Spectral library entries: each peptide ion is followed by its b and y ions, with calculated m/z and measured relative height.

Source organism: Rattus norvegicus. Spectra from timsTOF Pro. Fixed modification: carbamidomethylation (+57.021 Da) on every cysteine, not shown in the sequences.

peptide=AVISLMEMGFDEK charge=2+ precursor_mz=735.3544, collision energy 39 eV
595.272 [88] <y(5)>
615.353 [39] <b(6)>
726.313 [79] <y(6)>
744.396 [82] <b(7)>
855.355 [100] <y(7)>
986.396 [84] <y(8)>
1099.480 [56] <y(9)>
1186.512 [39] <y(10)>
1299.596 [35] <y(11)>

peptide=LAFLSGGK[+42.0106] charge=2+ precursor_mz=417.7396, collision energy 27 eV
332.197 [15] <b(3)>
390.198 [98] <y(4)>
503.282 [54] <y(5)>
532.313 [23] <b(5)>
650.351 [100] <y(6)>
721.388 [29] <y(7)>

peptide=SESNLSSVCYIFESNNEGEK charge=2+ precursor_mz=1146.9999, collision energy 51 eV
333.177 [100] <y(3)>
418.157 [54] <b(4)>
531.241 [30] <b(5)>
576.262 [52] <y(5)>
618.273 [22] <b(6)>
690.305 [43] <y(6)>
705.305 [62] <b(7)>
777.337 [49] <y(7)>
804.373 [18] <b(8)>
906.380 [48] <y(8)>
964.404 [44] <b(9)>
1053.448 [41] <y(9)>
1127.467 [17] <b(10)>
1166.532 [32] <y(10)>
1240.551 [37] <b(11)>
1329.596 [36] <y(11)>
1489.626 [22] <y(12)>

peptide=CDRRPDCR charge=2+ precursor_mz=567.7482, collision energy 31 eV
335.150 [82] <y(2)>
547.229 [78] <y(4)>
588.267 [68] <b(4)>
703.330 [72] <y(5)>
800.347 [100] <b(6)>
960.377 [82] <b(7)>